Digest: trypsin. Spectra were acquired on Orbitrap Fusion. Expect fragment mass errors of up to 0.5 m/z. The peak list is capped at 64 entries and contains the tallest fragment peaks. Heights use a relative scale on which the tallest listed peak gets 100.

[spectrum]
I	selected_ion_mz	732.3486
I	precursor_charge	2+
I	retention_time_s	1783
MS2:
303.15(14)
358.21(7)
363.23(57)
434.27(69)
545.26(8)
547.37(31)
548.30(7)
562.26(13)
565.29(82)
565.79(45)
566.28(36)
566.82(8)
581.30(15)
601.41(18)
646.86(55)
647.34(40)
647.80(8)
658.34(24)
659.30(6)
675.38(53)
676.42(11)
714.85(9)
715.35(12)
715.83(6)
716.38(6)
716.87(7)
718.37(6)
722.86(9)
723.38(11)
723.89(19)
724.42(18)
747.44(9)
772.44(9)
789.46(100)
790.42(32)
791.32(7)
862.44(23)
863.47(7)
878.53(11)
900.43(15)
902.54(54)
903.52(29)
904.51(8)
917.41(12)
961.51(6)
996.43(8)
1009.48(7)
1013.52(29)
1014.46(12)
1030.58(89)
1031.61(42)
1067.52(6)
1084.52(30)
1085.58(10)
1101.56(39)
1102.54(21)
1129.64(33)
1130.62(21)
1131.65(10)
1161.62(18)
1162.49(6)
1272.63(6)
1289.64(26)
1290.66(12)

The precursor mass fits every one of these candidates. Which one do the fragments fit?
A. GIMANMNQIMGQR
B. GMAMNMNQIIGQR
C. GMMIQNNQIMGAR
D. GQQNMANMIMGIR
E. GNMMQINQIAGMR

Answer: E
How many b and y ions does each candidate match? 6 for A, 6 for B, 11 for C, 1 for D and 15 for E.

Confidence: confident, 99%
Assigned peaks: 363.23 [y_3], 434.27 [y_4], 547.37 [y_5], 675.38 [y_6], 789.46 [y_7], 902.54 [y_8], 1030.58 [y_9], 1161.62 [y_10], 581.30 [y_10²⁺], 646.86 [y_11²⁺], 303.15 [b_3], 562.26 [b_5], 917.41 [b_8], 1101.56 [b_10], 1289.64 [b_12], 545.26 [b_5-NH3], 900.43 [b_8-NH3], 1084.52 [b_10-NH3], 1272.63 [b_12-NH3], 658.34 [b_6-NH3 or y_6-NH3], 772.44 [y_7-NH3 or b_7-NH3], 1013.52 [b_9-NH3 or y_9-NH3], 723.38 [precursor-H2O²⁺], 548.30 [y_5 M+1], 676.42 [y_6 M+1], 790.42 [y_7 M+1], 903.52 [y_8 M+1], 1031.61 [y_9 M+1], 1085.58 [b_10-NH3 M+1], 1102.54 [b_10 M+1], 1162.49 [y_10 M+1], 1290.66 [b_12 M+1]